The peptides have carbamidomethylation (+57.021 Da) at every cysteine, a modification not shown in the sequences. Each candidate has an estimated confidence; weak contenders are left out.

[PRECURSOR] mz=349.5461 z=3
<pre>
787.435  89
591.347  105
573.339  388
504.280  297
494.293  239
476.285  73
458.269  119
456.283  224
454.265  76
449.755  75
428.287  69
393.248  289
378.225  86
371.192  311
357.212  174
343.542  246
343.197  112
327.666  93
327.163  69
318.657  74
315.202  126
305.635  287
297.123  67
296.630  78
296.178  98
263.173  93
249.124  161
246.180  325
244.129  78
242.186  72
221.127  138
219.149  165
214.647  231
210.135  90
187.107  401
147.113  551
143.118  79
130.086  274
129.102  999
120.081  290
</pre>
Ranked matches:
1. LKDVPTFVK [99%]
PTMs: none
Molecular formula: C50H83N11O13
Bond coverage: 7 of 8
Stretches of unproven order: L1-K2
Marked peaks:
<pre>
787.435  89 y7-H2O
591.347  105 y5
573.339  388 y5-H2O
504.280  297 unassigned
494.293  239 y4
476.285  73 y4-H2O
458.269  119 y8-H2O 2+
456.283  224 b4
454.265  76 unassigned
449.755  75 unassigned
428.287  69 a4
393.248  289 y3
378.225  86 unassigned
371.192  311 unassigned
357.212  174 b3
343.542  246 p-H2O 3+
343.197  112 internal-KDV
327.666  93 unassigned
327.163  69 unassigned
318.657  74 unassigned
315.202  126 unassigned
305.635  287 unassigned
297.123  67 unassigned
296.630  78 unassigned
296.178  98 y5 2+
263.173  93 unassigned
249.124  161 internal-TF
246.180  325 y2
244.129  78 internal-KD
242.186  72 b2
221.127  138 internal-TF-CO
219.149  165 unassigned
214.647  231 unassigned
210.135  90 unassigned
187.107  401 unassigned
147.113  551 y1
143.118  79 unassigned
130.086  274 y1-NH3
129.102  999 y1-H2O
120.081  290 imm. F
</pre>

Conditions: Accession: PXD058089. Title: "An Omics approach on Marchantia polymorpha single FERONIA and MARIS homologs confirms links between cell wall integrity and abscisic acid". The sample under study is from Marchantia polymorpha. Conditions of this sample: run type: fraction series; material: thallus with rhizoids; pooled conditions: Tak-1, Tak-2, Mpfer-1, Mpmri-1; extract: strong cation exchange fractionation; fraction: SCX fraction 8. Peptides were produced with trypsin as the protease. Mass spectrometer Q Exactive Plus, fragmentation HCD.